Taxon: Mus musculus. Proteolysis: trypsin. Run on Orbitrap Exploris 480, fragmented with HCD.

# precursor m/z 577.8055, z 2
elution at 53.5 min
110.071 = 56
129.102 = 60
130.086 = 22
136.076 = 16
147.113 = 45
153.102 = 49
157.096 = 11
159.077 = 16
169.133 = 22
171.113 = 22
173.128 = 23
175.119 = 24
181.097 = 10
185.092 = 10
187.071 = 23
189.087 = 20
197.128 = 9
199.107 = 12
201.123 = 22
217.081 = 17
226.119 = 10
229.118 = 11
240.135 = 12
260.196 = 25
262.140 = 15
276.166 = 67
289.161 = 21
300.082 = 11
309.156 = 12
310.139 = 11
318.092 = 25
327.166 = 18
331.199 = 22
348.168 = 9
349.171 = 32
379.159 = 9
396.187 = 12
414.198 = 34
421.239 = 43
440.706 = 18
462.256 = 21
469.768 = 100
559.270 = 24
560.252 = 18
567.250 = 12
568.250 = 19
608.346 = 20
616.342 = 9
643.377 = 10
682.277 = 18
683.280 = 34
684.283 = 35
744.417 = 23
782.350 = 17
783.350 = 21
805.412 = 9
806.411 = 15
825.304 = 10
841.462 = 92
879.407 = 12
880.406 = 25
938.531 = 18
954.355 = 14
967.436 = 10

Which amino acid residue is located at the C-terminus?
Lysine, symbol K.

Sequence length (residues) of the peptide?
Residue count: 11.

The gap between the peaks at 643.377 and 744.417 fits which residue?
A residue mass of 101.048, that of threonine (T), matches the observed gap of 101.040.

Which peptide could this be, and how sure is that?
SEPPTLAQPSK, probability 0.99

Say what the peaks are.
129.102 y1-H2O; 130.086 y1-NH3; 147.113 y1; 189.087 a2; 217.081 b2; 331.199 y3; 421.239 y8²⁺; 469.768 y9²⁺; 643.377 y6; 744.417 y7; 806.411 b8-H2O; 938.531 y9